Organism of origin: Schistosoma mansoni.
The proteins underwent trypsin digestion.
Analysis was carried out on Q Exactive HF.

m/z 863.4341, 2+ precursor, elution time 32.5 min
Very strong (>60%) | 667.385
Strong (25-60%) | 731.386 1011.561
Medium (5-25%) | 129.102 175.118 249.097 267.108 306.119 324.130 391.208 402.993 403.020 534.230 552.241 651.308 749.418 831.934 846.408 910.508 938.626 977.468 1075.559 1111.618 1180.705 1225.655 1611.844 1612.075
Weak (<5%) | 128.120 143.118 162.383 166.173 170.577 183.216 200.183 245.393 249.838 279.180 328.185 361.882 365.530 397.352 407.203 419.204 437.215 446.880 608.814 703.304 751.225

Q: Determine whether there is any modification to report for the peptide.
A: Yes, it has oxidation on M11.

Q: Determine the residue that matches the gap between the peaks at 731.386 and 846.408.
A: The residue mass of aspartate (D) is 115.027, which matches the gap of 115.022.

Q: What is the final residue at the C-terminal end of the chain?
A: It is arginine (R).

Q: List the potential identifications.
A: {"EHGIDVTKDPM[+15.9949]ALQR": 0.99}

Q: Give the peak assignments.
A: 667.385 [y(6)-64] | 731.386 [y(6)] | 1011.561 [y(9)-64] | 534.230 [b(5)-18] | 324.130 [b(3)] | 267.108 [b(2)] | 1225.655 [y(11)-64] | 249.097 [b(2)-18] | 175.118 [y(1)] | 1075.559 [y(9)] | 306.119 [b(3)-18] | 977.468 [b(9)-18] | 910.508 [y(8)-64] | 552.241 [b(5)] | 846.408 [y(7)] | 651.308 [b(6)] | 437.215 [b(4)] | 328.185 [int(IDV)] | 419.204 [b(4)-18]

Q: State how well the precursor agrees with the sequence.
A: The mass error is +1.2 ppm, as the calculated m/z is 863.4331.

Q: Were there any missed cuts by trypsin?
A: 1, after K8.